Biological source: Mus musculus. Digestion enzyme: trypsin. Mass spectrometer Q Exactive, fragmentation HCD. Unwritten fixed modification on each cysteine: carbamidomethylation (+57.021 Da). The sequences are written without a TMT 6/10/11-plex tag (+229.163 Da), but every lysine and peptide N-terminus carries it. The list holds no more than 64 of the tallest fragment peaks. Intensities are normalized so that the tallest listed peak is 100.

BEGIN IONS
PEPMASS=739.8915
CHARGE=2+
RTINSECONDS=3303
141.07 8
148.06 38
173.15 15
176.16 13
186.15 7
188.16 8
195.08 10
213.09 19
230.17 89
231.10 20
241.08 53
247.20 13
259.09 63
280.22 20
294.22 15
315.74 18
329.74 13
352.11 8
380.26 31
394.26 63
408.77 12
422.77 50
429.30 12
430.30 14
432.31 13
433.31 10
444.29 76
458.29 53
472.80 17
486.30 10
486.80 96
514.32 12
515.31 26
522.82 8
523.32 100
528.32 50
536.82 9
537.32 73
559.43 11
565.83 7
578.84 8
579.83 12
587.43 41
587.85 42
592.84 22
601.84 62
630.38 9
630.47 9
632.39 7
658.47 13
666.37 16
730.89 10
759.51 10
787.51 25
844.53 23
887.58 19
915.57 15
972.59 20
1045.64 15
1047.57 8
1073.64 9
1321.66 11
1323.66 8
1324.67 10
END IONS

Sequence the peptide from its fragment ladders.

Precursor m/z = 739.8915, charge = 2+, neutral mass = 1477.768 Da.

The b series is read from the N-terminus and starts from a proton (1.007):
b1 587.43: +586.42 = K(+229.16) with the terminal +229.16
b2 658.47: +71.04 = A
b3 787.51: +129.04 = E
b4 844.53: +57.02 = G
b5 915.57: +71.04 = A
b6 972.59: +57.02 = G
b7 1073.64: +101.05 = T
Last b ion to MH+ minus water: 387.13 = an unresolved gap

So far the sequence reads KAEGAGT[387.13], with masses in place of the unread parts.

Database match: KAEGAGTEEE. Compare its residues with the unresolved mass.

387.13 = EEE (calculated 387.128)
Total: 1477.767 Da calculated, 1477.768 Da from the precursor.

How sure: 99%
Labelled peaks:
y1	148.06
int(TE-H2O)	213.09
whole tag	230.17
int(TE)	231.10
y2-H2O	259.09
b5^2	458.29
b6^2	486.80
b7-H2O^2	528.32
b7^2	537.32
a1	559.43
b1	587.43
b8-H2O^2	592.84
b8^2	601.84
a2	630.47
b2	658.47
b9^2	666.37
parent-H2O^2	730.89
a3	759.51
b3	787.51
b4	844.53
a5	887.58
b5	915.57
b6	972.59
a7	1045.64
b7	1073.64